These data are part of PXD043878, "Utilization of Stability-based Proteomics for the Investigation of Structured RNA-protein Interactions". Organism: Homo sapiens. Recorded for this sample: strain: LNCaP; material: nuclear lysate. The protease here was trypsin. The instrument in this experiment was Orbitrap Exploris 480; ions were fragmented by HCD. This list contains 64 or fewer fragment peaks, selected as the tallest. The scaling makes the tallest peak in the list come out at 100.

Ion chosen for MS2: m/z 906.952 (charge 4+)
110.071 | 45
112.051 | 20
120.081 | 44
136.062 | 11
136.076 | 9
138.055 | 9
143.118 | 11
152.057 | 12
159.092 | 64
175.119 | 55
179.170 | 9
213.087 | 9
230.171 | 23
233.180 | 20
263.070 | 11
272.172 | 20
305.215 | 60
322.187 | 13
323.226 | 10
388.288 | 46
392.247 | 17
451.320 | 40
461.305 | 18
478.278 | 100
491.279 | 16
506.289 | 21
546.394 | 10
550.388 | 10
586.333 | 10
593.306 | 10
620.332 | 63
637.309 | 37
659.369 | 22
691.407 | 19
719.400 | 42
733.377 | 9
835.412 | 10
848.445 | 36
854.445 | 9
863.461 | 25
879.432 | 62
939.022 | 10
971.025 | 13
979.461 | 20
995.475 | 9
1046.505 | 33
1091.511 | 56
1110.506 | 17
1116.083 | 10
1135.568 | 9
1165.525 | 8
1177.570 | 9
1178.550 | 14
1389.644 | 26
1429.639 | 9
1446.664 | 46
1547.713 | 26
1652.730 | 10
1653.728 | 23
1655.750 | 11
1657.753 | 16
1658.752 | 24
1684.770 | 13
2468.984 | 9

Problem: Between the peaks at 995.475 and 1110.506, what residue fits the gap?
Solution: The difference is 115.031, which corresponds to aspartate (D), residue mass 115.027.

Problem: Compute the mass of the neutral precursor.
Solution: The calculation (m/z − 1.00728) × 4 returns 3623.779 Da.

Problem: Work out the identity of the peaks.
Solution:
| m/z | ion |
|---|---|
| 175.119 | y1 |
| 478.278 | y4 |
| 593.306 | y5 |
| 879.432 | y8 |
| 1091.511 | y10 |
| 1178.550 | y11 |
| 1389.644 | y13 |
| 1446.664 | y14 |
| 1547.713 | y15 |
| 1684.770 | y16 |
| 392.247 | b1 |
| 506.289 | b2 |
| 620.332 | b3 |
| 719.400 | b4 |
| 848.445 | b5 |
| 995.475 | b6 |
| 1110.506 | b7 |
| 971.025 | b11++ |
| 1429.639 | y14-NH3 |
| 1046.505 | b7-CH4SO |
| 691.407 | a4 |
| 213.087 | internal PD |
| 263.070 | internal M[Oxidation]D |
| 546.394 | internal LK[TMTpro] |
| 110.071 | H immonium |
| 120.081 | F immonium |
| 159.092 | W immonium |
| 305.215 | whole tag |

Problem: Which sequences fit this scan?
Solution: [TMTpro]-SNNVEM[Oxidation]DWVLK[TMTpro]HTGPNSPDTANDGFVR
Match confidence: 99%
Alternative assignments: none found

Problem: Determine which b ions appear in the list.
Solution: b1, b2, b3, b4, b5, b6, b7 and b11.

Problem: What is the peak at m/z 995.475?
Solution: Assignment for m/z 995.475: b6, i.e. the first 6 residues (SNNVEM), charge 1+.